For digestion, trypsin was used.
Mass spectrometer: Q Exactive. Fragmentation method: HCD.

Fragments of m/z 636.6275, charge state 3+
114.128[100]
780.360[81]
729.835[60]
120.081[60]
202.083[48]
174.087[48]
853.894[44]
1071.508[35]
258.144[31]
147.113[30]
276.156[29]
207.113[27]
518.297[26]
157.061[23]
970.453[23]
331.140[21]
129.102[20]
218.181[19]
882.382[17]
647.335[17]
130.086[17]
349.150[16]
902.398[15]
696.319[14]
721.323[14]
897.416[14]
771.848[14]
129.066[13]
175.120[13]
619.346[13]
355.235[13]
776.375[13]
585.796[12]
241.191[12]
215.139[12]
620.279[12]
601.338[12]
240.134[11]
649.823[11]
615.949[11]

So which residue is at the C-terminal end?
K = lysine.

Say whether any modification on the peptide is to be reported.
Modified: yes (carbamidomethylation on C5 and carbamidomethylation on H9).

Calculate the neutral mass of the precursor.
1906.861 Da, found by subtracting 1.00728 from the m/z and multiplying the difference by 3.

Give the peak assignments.
147.113 = y1, 276.156 = y2, 647.335 = y6, 776.375 = y7, 970.453 = y8, 1071.508 = y9, 585.796 = y10^2, 649.823 = y11^2, 729.835 = y12^2, 780.360 = y13^2, 853.894 = y14^2, 897.416 = y15^2, 202.083 = b2, 349.150 = b3, 129.102 = y1-18, 130.086 = y1-17, 258.144 = y2-18, 721.323 = y12-17^2, 771.848 = y13-17^2, 331.140 = b3-18, 174.087 = a2, 120.081 = Imm-F

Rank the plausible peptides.
* NSFTC[+57.0215]QVTH[+57.0215]EGNTVEK (confidence 0.85)
* other (confidence 0.15)

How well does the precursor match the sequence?
Since the calculated m/z is 636.6233, the error works out to +6.7 ppm.